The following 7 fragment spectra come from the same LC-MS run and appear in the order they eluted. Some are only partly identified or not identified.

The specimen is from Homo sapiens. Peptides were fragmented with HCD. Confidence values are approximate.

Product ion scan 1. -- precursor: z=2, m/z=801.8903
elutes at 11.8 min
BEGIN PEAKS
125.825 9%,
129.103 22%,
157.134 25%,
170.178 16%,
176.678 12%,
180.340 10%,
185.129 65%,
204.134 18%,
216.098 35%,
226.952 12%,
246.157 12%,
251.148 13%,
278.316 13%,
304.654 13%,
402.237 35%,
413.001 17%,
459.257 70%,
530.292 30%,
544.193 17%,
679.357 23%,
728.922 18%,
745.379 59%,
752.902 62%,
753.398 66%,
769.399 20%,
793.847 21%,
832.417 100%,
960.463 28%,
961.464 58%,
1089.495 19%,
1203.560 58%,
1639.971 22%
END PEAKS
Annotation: {"204.134": "y2 +GK", "402.237": "y4 +PT", "459.257": "y5 +G", "530.292": "y6 +A", "745.379": "y9 +SGA", "832.417": "y10 +S", "961.464": "y11 +Q[+0.9840]", "1203.560": "y13 +NQ", "185.129": "b2 +AL", "129.103": "y1-H2O", "157.134": "a2", "216.098": "int. SQ"}
Sequences that fit: {"ALSQNQQ[+0.9840]SSGAAGPTGK": 0.45, "ALSQN[+0.9840]QQSSGAAGPTGK": 0.35, "ALSQNQ[+0.9840]QSSGAAGPTGK": 0.15}
These differ only in where the modification sits.
Protein: Luc7-like protein 3 (LUC7L3, O95232) | Taxon: Homo sapiens

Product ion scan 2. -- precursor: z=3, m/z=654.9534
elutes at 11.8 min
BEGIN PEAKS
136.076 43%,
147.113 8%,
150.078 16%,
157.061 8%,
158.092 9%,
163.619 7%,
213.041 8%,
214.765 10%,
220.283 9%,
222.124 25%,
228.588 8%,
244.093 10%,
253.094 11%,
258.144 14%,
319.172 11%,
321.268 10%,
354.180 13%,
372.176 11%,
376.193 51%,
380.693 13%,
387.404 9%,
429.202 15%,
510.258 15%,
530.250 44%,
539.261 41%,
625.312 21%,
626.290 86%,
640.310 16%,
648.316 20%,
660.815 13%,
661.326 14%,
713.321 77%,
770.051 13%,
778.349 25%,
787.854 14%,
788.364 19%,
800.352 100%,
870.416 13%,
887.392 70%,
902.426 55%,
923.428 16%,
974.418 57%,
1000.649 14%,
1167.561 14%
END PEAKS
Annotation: {"319.172": "y3 +SGR", "376.193": "y4 +G", "539.261": "y5 +Y", "626.290": "y6 +S", "713.321": "y7 +S", "800.352": "y8 +S", "887.392": "y9 +S", "974.418": "y10 +S", "158.092": "y1-NH3", "244.093": "int. QN[+0.9840]", "136.076": "immonium Y"}
Sequences that fit: {"PQN[+0.9840]QGGYGVSSSSSSYGSGR": 0.35, "PQ[+0.9840]NQGGYGVSSSSSSYGSGR": 0.25, "PQNQ[+0.9840]GGYGVSSSSSSYGSGR": 0.25}
These differ only in where the modification sits.
Protein: Heterogeneous nuclear ribonucleoprotein A1-like 2 (HNRNPA1L2, Q32P51) | Taxon: Homo sapiens

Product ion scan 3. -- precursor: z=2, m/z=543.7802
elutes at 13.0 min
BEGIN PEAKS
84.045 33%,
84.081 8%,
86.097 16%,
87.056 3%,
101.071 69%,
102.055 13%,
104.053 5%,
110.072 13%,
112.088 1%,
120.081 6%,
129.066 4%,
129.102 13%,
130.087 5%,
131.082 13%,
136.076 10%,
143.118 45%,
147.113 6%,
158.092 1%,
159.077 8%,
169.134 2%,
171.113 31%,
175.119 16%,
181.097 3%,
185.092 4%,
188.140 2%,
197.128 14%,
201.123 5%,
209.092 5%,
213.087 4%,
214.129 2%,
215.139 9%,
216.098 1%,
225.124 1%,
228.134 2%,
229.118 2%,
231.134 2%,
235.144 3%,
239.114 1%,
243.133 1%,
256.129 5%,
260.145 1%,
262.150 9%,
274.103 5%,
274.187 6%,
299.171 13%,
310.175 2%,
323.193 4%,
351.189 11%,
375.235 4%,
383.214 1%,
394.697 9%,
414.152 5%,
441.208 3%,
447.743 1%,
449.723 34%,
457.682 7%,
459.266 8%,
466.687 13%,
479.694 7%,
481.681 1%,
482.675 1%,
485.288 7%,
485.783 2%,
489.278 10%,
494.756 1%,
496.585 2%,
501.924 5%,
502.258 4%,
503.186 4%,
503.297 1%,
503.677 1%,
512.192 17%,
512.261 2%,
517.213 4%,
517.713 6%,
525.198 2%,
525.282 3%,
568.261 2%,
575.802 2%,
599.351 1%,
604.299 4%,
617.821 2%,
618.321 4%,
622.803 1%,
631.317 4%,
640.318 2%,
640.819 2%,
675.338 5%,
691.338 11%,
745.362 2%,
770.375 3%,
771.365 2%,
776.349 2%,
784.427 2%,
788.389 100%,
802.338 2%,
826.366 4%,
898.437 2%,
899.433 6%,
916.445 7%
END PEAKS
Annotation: {"175.119": "y1 +R", "262.150": "y2 +S", "375.235": "y3 +L", "489.278": "y4 +N", "618.321": "y5 +E", "675.338": "y6 +G", "158.092": "y1-NH3", "84.045": "immonium E-H2O", "86.097": "immonium L/I", "87.056": "immonium N", "101.071": "immonium Q", "102.055": "immonium E", "112.088": "immonium R-NH3"}
Sequences that fit: {"[+42.0106]-QQIGENLSR": 0.90}
Chemical formula: C44H75N15O17 | Cleavages seen: 6 of 8 | Protein: Zinc finger protein 548 (ZNF548, Q8NEK5) | Taxon: Homo sapiens

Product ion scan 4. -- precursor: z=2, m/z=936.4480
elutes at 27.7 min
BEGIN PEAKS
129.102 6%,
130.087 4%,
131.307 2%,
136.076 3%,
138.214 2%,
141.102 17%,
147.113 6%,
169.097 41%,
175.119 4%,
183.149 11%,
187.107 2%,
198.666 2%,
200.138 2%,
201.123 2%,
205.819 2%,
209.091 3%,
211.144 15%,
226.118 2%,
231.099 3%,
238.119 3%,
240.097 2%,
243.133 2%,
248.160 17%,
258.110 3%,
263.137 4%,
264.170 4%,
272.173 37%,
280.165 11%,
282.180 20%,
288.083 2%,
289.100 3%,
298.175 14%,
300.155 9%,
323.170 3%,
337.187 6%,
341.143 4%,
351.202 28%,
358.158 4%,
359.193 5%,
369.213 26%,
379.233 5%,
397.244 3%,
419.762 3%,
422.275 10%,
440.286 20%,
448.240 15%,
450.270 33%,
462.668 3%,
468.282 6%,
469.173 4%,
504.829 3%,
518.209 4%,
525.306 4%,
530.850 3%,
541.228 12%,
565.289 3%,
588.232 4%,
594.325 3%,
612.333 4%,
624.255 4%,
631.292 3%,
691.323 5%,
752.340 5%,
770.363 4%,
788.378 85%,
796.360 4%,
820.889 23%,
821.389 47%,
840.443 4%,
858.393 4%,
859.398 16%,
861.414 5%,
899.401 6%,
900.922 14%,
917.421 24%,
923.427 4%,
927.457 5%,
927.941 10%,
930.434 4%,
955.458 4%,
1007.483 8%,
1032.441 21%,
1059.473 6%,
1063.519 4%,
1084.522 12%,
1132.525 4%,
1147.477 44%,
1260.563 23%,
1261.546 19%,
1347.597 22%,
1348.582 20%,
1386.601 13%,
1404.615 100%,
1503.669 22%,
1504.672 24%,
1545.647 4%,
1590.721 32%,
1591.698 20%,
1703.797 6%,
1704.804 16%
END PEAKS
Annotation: {"147.113": "y1 +K", "248.160": "y2 +T", "448.240": "y4 +AE", "691.323": "y7 +GGE", "788.378": "y8 +P", "917.421": "y9 +E", "1032.441": "y10 +D", "1147.477": "y11 +D", "1260.563": "y12 +L", "1347.597": "y13 +S", "1404.615": "y14 +G", "1503.669": "y15 +V", "752.340": "y15++", "1590.721": "y16 +S", "1703.797": "y17 +L", "900.922": "y18++ +P", "169.097": "b2 +AP", "282.180": "b3 +L", "369.213": "b4 +S", "468.282": "b5 +V", "525.306": "b6 +G", "612.333": "b7 +S", "840.443": "b9 +LD", "955.458": "b10 +D", "1084.522": "b11 +E", "129.102": "y1-H2O", "130.087": "y1-NH3", "359.193": "y3-H2O", "770.363": "y8-H2O", "899.401": "y9-H2O", "1386.601": "y14-H2O", "264.170": "b3-H2O", "351.202": "b4-H2O", "450.270": "b5-H2O", "594.325": "b7-H2O", "141.102": "a2", "440.286": "a5", "927.457": "precursor-H2O++", "927.941": "precursor-NH3++", "183.149": "int. PL-CO", "187.107": "int. SV", "201.123": "int. LS", "211.144": "int. PL", "231.099": "int. ET", "240.097": "int. GEA-H2O", "258.110": "int. GEA", "280.165": "int. PLS-H2O", "298.175": "int. PLS", "341.143": "int. EPGG", "397.244": "int. PLSV", "541.228": "int. PGGEAE", "1504.672": "y15 iso1"}
Sequences that fit: {"APLSVGSLDDEPGGEAETK": 0.99}
Chemical formula: C78H126N20O33 | Cleavages seen: 15 of 18 | Protein: Elongation factor Ts, mitochondrial (TSFM, P43897) | Taxon: Homo sapiens

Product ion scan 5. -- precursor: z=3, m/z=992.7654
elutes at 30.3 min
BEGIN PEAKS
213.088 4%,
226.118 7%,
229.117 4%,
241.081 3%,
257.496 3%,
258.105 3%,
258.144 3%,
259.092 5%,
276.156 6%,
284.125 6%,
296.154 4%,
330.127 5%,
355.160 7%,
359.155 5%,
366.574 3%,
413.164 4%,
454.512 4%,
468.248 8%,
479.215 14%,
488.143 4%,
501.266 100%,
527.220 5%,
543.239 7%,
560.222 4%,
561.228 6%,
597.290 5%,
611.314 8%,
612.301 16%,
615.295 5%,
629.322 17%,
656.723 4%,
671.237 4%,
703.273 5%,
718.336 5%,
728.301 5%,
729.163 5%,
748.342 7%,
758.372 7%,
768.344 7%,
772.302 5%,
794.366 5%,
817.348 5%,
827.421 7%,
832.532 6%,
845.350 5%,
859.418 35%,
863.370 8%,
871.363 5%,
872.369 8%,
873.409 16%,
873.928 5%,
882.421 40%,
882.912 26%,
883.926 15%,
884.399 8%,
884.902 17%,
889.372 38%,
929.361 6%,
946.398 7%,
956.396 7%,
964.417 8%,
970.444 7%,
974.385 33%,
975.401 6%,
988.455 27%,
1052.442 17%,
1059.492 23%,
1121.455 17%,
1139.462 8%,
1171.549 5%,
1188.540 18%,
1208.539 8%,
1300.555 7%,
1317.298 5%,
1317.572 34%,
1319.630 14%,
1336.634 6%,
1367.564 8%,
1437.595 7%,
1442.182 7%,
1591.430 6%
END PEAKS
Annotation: {"276.156": "y2 +EK", "501.266": "y4 +PQ", "629.322": "y5 +Q", "758.372": "y6 +E", "859.418": "y7 +T", "988.455": "y8 +E", "1059.492": "y9 +A", "1188.540": "y10 +E", "1317.572": "y11 +E", "258.144": "y2-H2O", "611.314": "y5-H2O", "612.301": "y5-NH3", "970.444": "y8-H2O", "1300.555": "y11-NH3", "213.088": "b2-CH4SO", "330.127": "int. EEA", "355.160": "int. EQP", "359.155": "int. TEQ", "479.215": "int. YSLD"}
Sequences that fit: {"[+42.0106]-M[+15.9949]SGTDVC[+57.0215]SVYSLDSVEEAETEQPQEK": 0.90}
Chemical formula: C121H190N30O53S2 | Cleavages seen: 9 of 25 | Protein: SH3 domain and tetratricopeptide repeat-containing protein 1 (SH3TC1, Q8TE82) | Taxon: Homo sapiens

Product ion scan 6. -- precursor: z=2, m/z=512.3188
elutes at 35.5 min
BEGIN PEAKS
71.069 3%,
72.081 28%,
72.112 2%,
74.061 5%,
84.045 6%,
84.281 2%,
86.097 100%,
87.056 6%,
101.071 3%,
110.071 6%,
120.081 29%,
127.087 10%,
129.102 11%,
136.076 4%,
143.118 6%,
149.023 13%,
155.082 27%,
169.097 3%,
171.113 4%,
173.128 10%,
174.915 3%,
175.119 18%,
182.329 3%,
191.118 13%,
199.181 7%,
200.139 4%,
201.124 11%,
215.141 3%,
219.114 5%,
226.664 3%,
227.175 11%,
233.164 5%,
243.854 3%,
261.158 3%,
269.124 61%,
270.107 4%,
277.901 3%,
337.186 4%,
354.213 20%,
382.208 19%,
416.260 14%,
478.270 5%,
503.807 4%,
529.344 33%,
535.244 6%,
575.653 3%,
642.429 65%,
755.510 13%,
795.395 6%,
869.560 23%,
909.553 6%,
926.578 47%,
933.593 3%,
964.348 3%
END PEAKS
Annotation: {"175.119": "y1 +R", "416.260": "y3 +QL", "529.344": "y4 +L", "642.429": "y5 +L", "755.510": "y6 +I", "869.560": "y7 +N", "926.578": "y8 +G", "155.082": "b2 +PG", "269.124": "b3 +N", "382.208": "b4 +I", "909.553": "y8-NH3", "478.270": "b5-NH3", "127.087": "a2", "354.213": "a4", "503.807": "precursor-NH3++", "199.181": "int. IL-CO", "227.175": "int. IL", "84.045": "immonium Q-NH3", "86.097": "immonium L/I", "87.056": "immonium N", "101.071": "immonium Q"}
Sequences that fit: {"PGNILLQLR": 0.99}
Chemical formula: C46H82N14O12 | Cleavages seen: 7 of 8 | Protein: Short transient receptor potential channel 4-associated protein (TRPC4AP, Q8TEL6) | Taxon: Homo sapiens

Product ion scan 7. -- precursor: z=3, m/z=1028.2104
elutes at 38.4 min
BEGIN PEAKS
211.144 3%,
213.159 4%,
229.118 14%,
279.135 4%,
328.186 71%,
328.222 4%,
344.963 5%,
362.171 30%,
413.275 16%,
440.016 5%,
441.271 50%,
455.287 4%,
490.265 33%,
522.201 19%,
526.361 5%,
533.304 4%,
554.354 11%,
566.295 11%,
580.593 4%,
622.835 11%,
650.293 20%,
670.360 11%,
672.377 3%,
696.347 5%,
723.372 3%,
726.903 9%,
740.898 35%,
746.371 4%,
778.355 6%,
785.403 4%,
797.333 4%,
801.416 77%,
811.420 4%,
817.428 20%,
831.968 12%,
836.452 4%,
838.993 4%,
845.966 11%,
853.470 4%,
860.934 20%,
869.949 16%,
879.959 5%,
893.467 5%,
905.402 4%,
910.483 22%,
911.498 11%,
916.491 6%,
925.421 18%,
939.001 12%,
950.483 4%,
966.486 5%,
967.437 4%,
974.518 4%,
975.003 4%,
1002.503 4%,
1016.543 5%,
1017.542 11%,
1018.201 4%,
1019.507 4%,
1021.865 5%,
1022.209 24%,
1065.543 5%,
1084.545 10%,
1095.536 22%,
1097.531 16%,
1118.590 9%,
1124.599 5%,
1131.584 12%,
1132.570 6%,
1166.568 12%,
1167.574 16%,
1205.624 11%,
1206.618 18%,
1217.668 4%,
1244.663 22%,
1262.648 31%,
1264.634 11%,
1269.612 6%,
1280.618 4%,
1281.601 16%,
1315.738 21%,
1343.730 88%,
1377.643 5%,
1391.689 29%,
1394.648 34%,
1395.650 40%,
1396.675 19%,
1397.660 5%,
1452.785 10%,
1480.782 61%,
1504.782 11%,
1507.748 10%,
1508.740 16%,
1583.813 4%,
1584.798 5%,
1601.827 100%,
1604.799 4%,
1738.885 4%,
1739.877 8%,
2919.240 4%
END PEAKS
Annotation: {"533.304": "y5", "670.360": "y6 +H", "817.428": "y7 +F", "916.491": "y8 +V", "1017.542": "y9 +T", "1118.590": "y10 +T", "1205.624": "y11 +S", "1262.648": "y12 +G", "1391.689": "y13 +E", "696.347": "y13++", "1504.782": "y14 +I", "1601.827": "y15 +P", "801.416": "y15++", "1738.885": "y16 +H", "869.949": "y16++", "1131.584": "b10", "566.295": "b10++", "1244.663": "b11 +L", "622.835": "b11++", "1343.730": "b12 +V", "672.377": "b12++", "1480.782": "b13 +H", "740.898": "b13++", "845.966": "b15++ +PI", "910.483": "b16++ +E", "939.001": "b17++ +G", "1206.618": "b22++", "1583.813": "y15-H2O", "1584.798": "y15-NH3", "860.934": "y16-H2O++", "966.486": "b9-H2O", "1124.599": "b21-NH3++", "1315.738": "a12", "1452.785": "a13", "1021.865": "precursor-H2O+++", "1022.209": "precursor-NH3+++", "211.144": "int. PL", "213.159": "int. LV", "1739.877": "y16 iso1"}
Sequences that fit: {"SVQSSERPLFLVHPIEGSTTVFHSLASR with an M+1 precursor": 0.90}
Chemical formula: C137H217N39O42 | Cleavages seen: 14 of 27 | Protein: Fatty acid synthase (FASN, P49327) | Taxon: Homo sapiens